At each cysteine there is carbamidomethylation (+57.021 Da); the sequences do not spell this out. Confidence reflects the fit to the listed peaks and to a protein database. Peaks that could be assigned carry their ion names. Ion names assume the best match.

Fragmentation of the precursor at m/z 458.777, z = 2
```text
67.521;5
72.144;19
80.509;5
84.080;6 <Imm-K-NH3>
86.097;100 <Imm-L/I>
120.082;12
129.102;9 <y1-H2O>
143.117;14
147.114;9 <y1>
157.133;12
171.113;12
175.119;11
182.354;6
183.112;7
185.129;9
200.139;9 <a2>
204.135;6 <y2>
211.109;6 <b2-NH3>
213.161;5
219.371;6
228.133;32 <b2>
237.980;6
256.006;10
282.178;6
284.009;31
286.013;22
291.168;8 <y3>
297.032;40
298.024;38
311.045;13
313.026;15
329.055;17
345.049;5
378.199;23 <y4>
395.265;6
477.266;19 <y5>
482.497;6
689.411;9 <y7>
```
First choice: INLVVSSGK
Probability: 99%
Intensity explained: 41%
Backbone bonds with an ion: 6 of 8
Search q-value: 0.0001
Source protein: Serine/threonine-protein kinase StkP (stkP, Q04J43)
Taxon: Streptococcus pneumoniae
Precursor neutral mass: 915.539 Da

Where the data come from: The study's record names Streptococcus pneumoniae TIGR4 and Streptococcus pneumoniae D39. The sample was digested using trypsin. Note that the instrument was Q Exactive HF.